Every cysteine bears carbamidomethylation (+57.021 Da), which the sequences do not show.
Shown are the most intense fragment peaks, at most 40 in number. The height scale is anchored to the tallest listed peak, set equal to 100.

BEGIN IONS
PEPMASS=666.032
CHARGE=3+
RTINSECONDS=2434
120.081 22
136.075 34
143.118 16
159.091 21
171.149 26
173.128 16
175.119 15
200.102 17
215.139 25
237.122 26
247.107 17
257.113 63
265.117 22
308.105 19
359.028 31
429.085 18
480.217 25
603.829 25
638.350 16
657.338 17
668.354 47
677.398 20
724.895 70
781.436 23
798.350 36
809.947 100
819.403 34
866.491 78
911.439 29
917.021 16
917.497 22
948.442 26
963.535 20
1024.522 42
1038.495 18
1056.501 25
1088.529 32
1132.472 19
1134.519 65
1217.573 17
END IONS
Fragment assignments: y1 175.119; y9 963.535; y11(2+) 603.829; y12(2+) 668.354; y13(2+) 724.895; y14(2+) 781.436; y15(2+) 809.947; y16(2+) 866.491; y17(2+) 917.021; b2 265.117; b2-H2O 247.107; a2 237.122; TL internal 215.139; imm Y 136.075
Match: YTLGLIESRPPLPPGETR
Confidence: high, 99%
Mods: none | Chemical formula: C90H146N24O27 | Calculated monoisotopic mass: 1995.0789 Da | Matched intensity: 43% | Bond coverage: 9 of 17 | Measured neutral mass: 1995.074 Da | Residues the ladder does not order: S8-R9, P10-T17

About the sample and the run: Digestion of the proteins employed trypsin. Mass spectrometer: LTQ Orbitrap Elite. Fragmentation method: HCD.